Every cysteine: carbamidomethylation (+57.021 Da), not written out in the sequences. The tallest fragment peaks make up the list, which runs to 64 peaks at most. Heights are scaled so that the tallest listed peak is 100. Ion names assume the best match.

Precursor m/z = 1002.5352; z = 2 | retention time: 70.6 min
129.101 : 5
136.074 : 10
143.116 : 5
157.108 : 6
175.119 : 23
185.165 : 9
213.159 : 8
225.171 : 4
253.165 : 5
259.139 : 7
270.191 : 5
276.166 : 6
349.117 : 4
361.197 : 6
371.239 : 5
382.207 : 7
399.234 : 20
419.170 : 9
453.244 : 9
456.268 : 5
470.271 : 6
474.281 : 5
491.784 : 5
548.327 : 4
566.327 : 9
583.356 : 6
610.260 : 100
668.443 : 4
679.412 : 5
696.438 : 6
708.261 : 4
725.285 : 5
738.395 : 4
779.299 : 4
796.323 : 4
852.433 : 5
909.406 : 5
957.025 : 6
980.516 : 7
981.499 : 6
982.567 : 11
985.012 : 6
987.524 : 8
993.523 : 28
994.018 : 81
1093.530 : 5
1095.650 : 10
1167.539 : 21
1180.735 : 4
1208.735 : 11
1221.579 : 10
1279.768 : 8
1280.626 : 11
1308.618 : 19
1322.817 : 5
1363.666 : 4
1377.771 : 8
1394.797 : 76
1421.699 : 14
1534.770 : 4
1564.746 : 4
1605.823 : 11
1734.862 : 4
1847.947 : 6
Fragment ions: 157.108 y1-18, 175.119 y1, 253.165 b2-17, 259.139 y2-17, 270.191 b2, 276.166 y2, 349.117 internal SCT, 371.239 a3, 382.207 b3-17, 399.234 b3, 419.170 y3-17, 453.244 b4-17, 456.268 b9^2, 470.271 b4, 491.784 b10^2, 548.327 b11^2, 566.327 b5-17, 583.356 b5, 610.260 y5, 668.443 a6, 679.412 b6-17, 696.438 b6, 708.261 y6-17, 725.285 y6, 779.299 y7-17, 796.323 y7, 909.406 y8, 982.567 b10, 993.523 p-18^2, 994.018 p-17^2, 1093.530 y10, 1095.650 b11, 1180.735 a12, 1208.735 b12, 1221.579 y12, 1279.768 b13, 1308.618 y13, 1377.771 b14-17, 1394.797 b14, 1421.699 y14, 1605.823 y16, 1734.862 y17, 1847.947 y18
Possible peptides: {"RLEAIISGAALLADSSCTR": "99%"}
Mods: only the fixed ones | Chemical formula: C83H146N26O29S | Backbone bonds with an ion: 15 of 18 | Source protein: Catenin alpha-3 (CTNNA3, Q9UI47) | Taxon: Homo sapiens | Residues whose order the peaks leave open: G8-A9, S15-C17

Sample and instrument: This one is from Homo sapiens. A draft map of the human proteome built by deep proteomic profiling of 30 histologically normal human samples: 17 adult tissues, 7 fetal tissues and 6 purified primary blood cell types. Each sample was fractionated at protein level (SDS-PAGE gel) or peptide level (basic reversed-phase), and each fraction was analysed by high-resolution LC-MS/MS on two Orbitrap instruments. The sample: clinical group: histologically normal; time: adult; material: heart; extract: SDS-PAGE gel protein fractionation; method: gel fractionation, LTQ Orbitrap Elite; fraction: 08. Digestion protease: trypsin. Fragmentation type: HCD.